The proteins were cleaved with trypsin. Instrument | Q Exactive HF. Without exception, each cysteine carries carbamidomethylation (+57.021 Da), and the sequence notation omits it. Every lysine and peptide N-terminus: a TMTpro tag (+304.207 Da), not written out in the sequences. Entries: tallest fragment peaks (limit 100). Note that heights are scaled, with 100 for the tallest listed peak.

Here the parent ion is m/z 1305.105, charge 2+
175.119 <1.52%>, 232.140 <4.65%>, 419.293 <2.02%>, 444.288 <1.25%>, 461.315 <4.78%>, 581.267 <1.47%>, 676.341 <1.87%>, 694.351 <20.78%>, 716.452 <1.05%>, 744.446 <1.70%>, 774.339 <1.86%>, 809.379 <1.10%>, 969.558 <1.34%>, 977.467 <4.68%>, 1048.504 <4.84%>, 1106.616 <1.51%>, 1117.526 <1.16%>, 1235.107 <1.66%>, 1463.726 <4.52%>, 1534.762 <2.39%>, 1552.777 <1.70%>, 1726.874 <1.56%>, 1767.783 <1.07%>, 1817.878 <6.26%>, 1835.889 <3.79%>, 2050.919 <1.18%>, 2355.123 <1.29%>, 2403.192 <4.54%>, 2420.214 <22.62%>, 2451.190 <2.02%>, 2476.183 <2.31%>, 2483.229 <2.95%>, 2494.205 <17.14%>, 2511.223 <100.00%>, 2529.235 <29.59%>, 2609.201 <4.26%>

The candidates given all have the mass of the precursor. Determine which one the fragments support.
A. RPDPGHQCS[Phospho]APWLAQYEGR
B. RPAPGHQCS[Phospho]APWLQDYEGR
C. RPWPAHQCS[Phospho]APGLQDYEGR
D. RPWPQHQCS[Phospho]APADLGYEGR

D, peptide RPWPQHQCS[Phospho]APADLGYEGR. Match counts for b and y ions: 3 for A, 3 for B, 4 for C and 11 for D.

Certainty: almost certain, 99%
Annotation:
  175.119 y1
  232.140 y2
  581.267 y5
  694.351 y6
  809.379 y7
  977.467 y9
  1048.504 y10
  461.315 b1
  744.446 b3
  969.558 b5
  1106.616 b6
  676.341 y6-H2O
  1117.526 y11-H3PO4
  1767.783 y16-H3PO4
  2050.919 y18-H3PO4
  1463.726 b9-H3PO4
  1534.762 b10-H3PO4
  1817.878 b13-H3PO4
  716.452 a3
  2609.201 parent